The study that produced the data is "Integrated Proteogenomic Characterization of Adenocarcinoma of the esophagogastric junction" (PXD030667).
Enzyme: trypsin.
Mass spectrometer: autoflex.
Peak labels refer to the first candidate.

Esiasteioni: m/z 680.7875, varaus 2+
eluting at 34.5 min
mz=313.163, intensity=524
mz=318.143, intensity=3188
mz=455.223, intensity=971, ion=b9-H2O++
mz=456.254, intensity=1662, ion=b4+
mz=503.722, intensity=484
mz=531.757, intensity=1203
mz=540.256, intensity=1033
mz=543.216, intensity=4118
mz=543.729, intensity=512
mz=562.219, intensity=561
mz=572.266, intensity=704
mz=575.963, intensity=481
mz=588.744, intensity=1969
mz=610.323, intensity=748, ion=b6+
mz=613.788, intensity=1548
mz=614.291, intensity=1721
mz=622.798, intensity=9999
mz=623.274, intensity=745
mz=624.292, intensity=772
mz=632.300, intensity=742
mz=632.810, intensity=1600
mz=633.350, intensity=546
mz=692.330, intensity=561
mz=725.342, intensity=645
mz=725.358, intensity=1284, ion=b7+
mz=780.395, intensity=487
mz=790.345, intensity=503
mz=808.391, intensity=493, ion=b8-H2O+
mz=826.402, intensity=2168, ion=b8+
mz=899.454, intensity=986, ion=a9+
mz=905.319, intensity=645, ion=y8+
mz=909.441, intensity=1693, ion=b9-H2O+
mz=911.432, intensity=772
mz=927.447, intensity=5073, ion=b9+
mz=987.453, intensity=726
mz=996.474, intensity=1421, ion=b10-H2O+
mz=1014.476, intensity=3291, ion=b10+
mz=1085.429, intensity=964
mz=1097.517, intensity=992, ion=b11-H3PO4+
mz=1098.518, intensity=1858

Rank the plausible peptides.
EGLRPGDTTST[+79.9663]F
Confidence: 0.90
Alternatives: EGLRPGDTTS[+79.9663]TF (0.10)

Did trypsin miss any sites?
Zero.

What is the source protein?
Protein kinase C iota type (PRKCI, P41743), residues 402 to 413.

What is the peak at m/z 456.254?
The peak at m/z 456.254 belongs to b4+, i.e. the first 4 residues (EGLR), charge 1+.

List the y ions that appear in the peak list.
y8.